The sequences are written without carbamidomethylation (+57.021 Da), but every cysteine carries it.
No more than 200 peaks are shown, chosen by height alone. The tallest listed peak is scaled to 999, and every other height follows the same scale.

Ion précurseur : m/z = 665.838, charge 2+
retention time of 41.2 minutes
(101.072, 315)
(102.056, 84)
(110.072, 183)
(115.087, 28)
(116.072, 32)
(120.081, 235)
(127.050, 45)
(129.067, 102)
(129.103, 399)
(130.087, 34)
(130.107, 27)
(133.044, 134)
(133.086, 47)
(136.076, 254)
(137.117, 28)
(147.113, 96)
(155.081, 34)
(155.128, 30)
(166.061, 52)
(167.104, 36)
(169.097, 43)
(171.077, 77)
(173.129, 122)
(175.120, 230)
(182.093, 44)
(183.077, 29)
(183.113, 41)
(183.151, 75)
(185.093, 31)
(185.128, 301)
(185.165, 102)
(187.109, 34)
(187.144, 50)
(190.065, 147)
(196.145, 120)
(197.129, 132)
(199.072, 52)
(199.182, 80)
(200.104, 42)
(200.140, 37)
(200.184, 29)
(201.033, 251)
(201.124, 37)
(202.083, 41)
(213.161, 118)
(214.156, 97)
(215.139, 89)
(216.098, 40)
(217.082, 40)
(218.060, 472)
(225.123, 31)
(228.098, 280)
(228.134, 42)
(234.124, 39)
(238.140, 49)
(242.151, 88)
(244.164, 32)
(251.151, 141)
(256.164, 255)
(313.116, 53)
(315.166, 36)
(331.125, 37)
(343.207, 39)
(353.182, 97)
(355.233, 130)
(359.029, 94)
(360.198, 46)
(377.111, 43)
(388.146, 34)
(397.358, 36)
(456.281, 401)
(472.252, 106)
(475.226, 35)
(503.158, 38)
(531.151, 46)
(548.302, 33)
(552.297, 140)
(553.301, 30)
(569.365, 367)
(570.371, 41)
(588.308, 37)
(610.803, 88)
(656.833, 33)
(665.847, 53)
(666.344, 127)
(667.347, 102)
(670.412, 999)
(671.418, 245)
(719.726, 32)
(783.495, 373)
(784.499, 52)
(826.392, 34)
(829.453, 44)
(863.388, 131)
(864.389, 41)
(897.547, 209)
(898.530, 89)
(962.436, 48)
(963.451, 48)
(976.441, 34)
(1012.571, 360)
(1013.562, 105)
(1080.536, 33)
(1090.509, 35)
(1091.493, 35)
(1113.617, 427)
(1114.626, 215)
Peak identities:
| m/z | ion |
|---|---|
| 670.412 | y6 |
| 218.060 | b2 |
| 1113.617 | y10 |
| 456.281 | y4 |
| 783.495 | y7 |
| 569.365 | y5 |
| 1012.571 | y9 |
| 185.128 | y1 |
| 256.164 | y2 |
| 671.418 | y6+i |
| 1114.626 | y10+i |
| 897.547 | y8 |
| 190.065 | a2 |
| 133.044 | immonium C(cam) |
| 197.129 | int. LT-H2O |
| 355.233 | y3 |
| 173.129 | int. TV-CO |
| 215.139 | int. LT |
| 313.116 | int. TDN-H2O |
| 199.072 | int. TD-H2O |
| 784.499 | y7+i |
| 187.144 | int. LT-CO |
| 531.151 | b5-NH3 |
| 377.111 | int. CTD |
| 228.134 | int. NL |
| 183.113 | int. TV-H2O |
| 570.371 | y5+i |
| 217.082 | int. TD |
| 331.125 | int. TDN |
| 200.140 | int. NL-CO |
| 201.124 | int. TV |
| 976.441 | b9 |
| 548.302 | y10-H2O²⁺ |
| 656.833 | precursor-H2O²⁺ |
Interpretation: GCTDNLTLTVAR[+10.0083] (prob. 99%)
Modifications: a heavy SILAC label on R12
Share of listed intensity explained: 50%
Bond coverage: 10 of 11
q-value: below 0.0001
Source protein: PDZ and LIM domain protein 1 (PDLIM1, O00151)
Residues: 72-83
Precursor neutral mass: 1329.661 Da
Order not fixed by the main ion series: G1-C2

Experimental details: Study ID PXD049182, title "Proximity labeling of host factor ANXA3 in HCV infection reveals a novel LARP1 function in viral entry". Experimental condition: organism: Homo sapiens; hepatitis C virus; strain: Huh7.5; material: cell lysate streptavidin pull-down; extract: biotinylated proteins, streptavidin enrichment, in-gel trypsin digest. For digestion, trypsin was used. Instrument: Q Exactive, HCD.